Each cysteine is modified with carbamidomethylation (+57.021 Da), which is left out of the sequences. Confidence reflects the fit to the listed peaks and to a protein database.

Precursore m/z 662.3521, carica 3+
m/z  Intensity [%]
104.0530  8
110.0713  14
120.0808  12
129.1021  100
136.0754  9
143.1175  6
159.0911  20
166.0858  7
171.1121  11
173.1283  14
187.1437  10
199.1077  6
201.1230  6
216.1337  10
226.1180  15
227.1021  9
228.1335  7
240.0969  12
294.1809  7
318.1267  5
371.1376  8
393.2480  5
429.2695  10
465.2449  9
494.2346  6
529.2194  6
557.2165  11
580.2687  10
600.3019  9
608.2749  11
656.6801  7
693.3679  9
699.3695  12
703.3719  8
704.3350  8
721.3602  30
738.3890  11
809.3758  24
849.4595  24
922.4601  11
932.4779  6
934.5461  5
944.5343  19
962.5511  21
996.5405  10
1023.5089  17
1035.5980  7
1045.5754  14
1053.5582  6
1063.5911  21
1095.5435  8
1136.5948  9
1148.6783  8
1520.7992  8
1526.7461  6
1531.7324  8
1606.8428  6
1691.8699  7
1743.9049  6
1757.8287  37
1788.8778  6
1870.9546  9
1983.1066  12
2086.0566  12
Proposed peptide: LGAHDNLKLTITQDGNKF
Confidence: 0.99
PTMs: none
Chemical formula: C87H141N25O28
Calculated mass: 1984.0378 Da
Error: -1.7 ppm
Share of listed intensity explained: 46%
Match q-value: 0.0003
Taxon: Mus musculus
Observed mass: 1984.034 Da
Residues the ladder does not order: L1-G2, T12-Q13, G15-N16
Annotated peaks: {"b(7)": 721.36, "y(7)": 809.38, "b(8)": 849.46, "b(9)": 962.55, "b(10)": 1063.59, "b(9)-H2O": 944.53, "y(9)": 1023.51, "b(10)-H2O": 1045.58, "imm. H": 110.07, "imm. F": 120.08, "y(8)": 922.46, "b(2)": 171.11, "b(6)": 608.27, "int(LTIT)": 429.27, "y(5)": 580.27, "y(4)": 465.24, "y(10)": 1136.59, "a(7)": 693.37, "b(7)-NH3": 704.34, "b(14)": 1520.80, "y(2)": 294.18, "b(16)": 1691.87, "int(NL)": 228.13, "prec-NH3 3+": 656.68, "a(10)": 1035.60, "y(1)": 166.09, "y(14)": 1606.84, "y(15)": 1743.90, "b(5)": 494.23, "a(2)": 143.12, "a(9)": 934.55}

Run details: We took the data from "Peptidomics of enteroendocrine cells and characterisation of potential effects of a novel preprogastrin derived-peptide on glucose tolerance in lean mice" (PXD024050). Organism of origin: Mus musculus. Was there a digestion step? No, the peptides were measured without protease treatment. Note that the instrument was Q Exactive.